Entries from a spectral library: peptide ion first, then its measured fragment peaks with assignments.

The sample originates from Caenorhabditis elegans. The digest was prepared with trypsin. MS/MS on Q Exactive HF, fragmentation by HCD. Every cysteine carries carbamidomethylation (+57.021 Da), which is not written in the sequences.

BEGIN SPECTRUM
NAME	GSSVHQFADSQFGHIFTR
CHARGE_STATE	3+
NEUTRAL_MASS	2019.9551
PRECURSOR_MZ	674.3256
ProductMz, height, label
150.1548, 90, 
155.0918, 129, 
175.1195, 121, y1
214.0821, 154, b3-18
229.3842, 319, 
266.1250, 155, HQ internal
308.1708, 103, GHI internal
337.1919, 414, y5^2+
342.1555, 101, FGH internal
365.7051, 122, y6^2+
423.2348, 449, y3
439.2382, 137, y7^2+
440.2244, 345, a5
468.2192, 168, b5
536.3198, 626, y4
546.7807, 146, y9^2+
564.2727, 432, 
596.2776, 174, b6
668.6557, 316, precursor-17^3+
713.3503, 184, y12^2+
723.3834, 129, 
730.3969, 999, y6
768.3775, 129, y13-18^2+
768.8688, 172, y13-17^2+
845.9077, 337, y14^2+
877.4732, 746, y7
929.4130, 177, b9
1144.4784, 121, 
END SPECTRUM
Posterior probability: 99%

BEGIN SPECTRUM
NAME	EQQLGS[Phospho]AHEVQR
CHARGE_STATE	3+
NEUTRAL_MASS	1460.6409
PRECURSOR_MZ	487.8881
ProductMz, height, label
101.0710, 124, imm(Q)
102.0549, 69, a1
110.0714, 109, imm(H)
129.0658, 243, 
129.1023, 68, 
147.0762, 73, 
167.0821, 25, 
175.1190, 139, y1
195.0768, 32, 
197.1283, 85, 
199.1645, 21, 
212.1032, 114, 
223.0721, 26, 
240.0976, 339, b2-18
257.1236, 24, QQ internal
295.6620, 25, 
303.1785, 36, y2
307.1517, 28, 
330.1714, 86, 
334.6784, 175, y5^2+
351.1291, 134, 
368.1557, 223, b3-18
370.1958, 32, y6^2+
396.1938, 24, 
402.2459, 103, y3
404.7053, 219, y7-98^2+
409.6990, 40, 
419.1935, 33, 
424.2113, 74, 
433.2170, 999, y8-98^2+
434.2149, 30, 
489.7581, 164, y9-98^2+
531.2880, 198, y4
532.2847, 37, 
536.2914, 30, 
544.7859, 152, 
545.2778, 353, 
600.7800, 35, 
668.3470, 105, y5
739.3815, 24, y6
865.4310, 26, y8-98
END SPECTRUM
Posterior probability: 99%